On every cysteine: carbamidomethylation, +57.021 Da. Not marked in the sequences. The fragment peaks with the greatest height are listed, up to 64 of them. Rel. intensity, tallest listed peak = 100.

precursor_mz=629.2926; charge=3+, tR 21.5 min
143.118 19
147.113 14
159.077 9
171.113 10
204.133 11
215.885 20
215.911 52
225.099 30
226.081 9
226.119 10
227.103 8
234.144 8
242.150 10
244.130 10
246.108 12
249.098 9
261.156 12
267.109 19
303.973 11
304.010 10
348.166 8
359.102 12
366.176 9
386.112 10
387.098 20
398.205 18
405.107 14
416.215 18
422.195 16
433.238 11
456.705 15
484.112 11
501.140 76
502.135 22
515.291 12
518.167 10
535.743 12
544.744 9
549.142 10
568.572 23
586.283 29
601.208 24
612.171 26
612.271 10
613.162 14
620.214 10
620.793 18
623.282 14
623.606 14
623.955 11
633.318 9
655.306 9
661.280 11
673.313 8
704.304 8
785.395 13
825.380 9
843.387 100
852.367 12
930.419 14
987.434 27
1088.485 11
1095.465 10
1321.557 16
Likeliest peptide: HEVAKPEMSEN[Deamidated]AETANK (confidence 95%)
Molecular formula: C77H124N22O31S
Monoisotopic mass: 1884.8524 Da
Precursor mass error: +1.9 ppm
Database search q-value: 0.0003
Protein: LIM domain and actin binding 1 (LIMA1, A0A3Q1MSV9)
Protein's organism: Bos taurus
Order not shown by the fragments: H1-E2, A4-K5, P6-E7, M8-N11, A12-E13, T14-A15
Assignments:
| m/z | ion |
|---|---|
| 147.11 | y1 |
| 261.16 | y2 |
| 433.24 | y4 |
| 633.32 | y6 |
| 1095.47 | y10 |
| 1321.56 | y12 |
| 661.28 | y12^2+ |
| 267.11 | b2 |
| 366.18 | b3 |
| 244.13 | y2-17 |
| 416.22 | y4-17 |
| 249.10 | b2-18 |
| 348.17 | b3-18 |
| 623.28 | parent-18^3+ |
| 623.61 | parent-17^3+ |

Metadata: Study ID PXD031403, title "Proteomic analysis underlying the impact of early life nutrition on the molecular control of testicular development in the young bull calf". The sample originates from Bos taurus. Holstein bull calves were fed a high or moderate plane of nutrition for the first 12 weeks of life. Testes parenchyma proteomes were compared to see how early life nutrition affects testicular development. Recorded for this sample: material: testes parenchyma. Cleavage enzyme: trypsin. Tandem mass spectra were obtained on Q Exactive by means of HCD fragmentation.